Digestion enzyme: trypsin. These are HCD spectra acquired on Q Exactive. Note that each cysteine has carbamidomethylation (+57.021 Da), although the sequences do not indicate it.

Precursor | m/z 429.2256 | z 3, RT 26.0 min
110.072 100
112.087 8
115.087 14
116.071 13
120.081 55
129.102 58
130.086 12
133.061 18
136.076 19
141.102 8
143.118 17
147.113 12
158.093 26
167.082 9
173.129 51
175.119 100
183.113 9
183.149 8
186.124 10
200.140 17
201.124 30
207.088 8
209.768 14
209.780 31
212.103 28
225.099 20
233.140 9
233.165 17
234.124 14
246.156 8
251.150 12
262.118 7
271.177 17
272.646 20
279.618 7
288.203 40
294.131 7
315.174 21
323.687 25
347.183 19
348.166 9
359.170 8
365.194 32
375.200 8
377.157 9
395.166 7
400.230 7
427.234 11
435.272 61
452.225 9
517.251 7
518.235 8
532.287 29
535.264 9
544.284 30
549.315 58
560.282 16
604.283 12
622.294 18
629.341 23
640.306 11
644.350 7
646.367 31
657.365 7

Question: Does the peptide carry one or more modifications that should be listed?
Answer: Modifications to report: none.

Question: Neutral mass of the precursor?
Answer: By the relation M = (m/z − 1.00728) × 3, M is 1284.655 Da.

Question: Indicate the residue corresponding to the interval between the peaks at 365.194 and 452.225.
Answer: For a gap of 87.031, the match is serine (S), with residue mass 87.032.

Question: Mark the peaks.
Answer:
| m/z | ion |
|---|---|
| 110.07 | imm H |
| 175.12 | y_1 |
| 435.27 | y_3 |
| 549.32 | y_4 |
| 120.08 | imm F |
| 288.20 | y_2 |
| 365.19 | b_3 |
| 646.37 | y_5 |
| 532.29 | y_4-NH3 |
| 212.10 | internal PN |
| 158.09 | y_1-NH3 |
| 323.69 | y_5++ |
| 629.34 | y_5-NH3 |
| 315.17 | y_5-NH3++ |
| 225.10 | internal HS |
| 347.18 | b_3-H2O |
| 622.29 | b_6-H2O |
| 200.14 | a_2 |
| 271.18 | y_2-NH3 |
| 234.12 | internal NF-CO |
| 251.15 | internal LH |
| 640.31 | b_6 |
| 452.23 | b_4 |
| 348.17 | b_3-NH3 |
| 535.26 | b_5-H2O |
| 359.17 | internal PNF |
| 375.20 | internal NFI |
| 207.09 | internal HS-H2O |
| 112.09 | imm R-NH3 |
| 262.12 | internal NF |

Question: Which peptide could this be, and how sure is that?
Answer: NLHSTSPNFIR (99%)

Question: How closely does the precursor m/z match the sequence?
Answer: Compared with the calculated m/z (429.2264), the error amounts to -2.0 ppm.

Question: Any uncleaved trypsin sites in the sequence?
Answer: Missed sites: 0.

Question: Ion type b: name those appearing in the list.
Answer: b3, b4 and b6.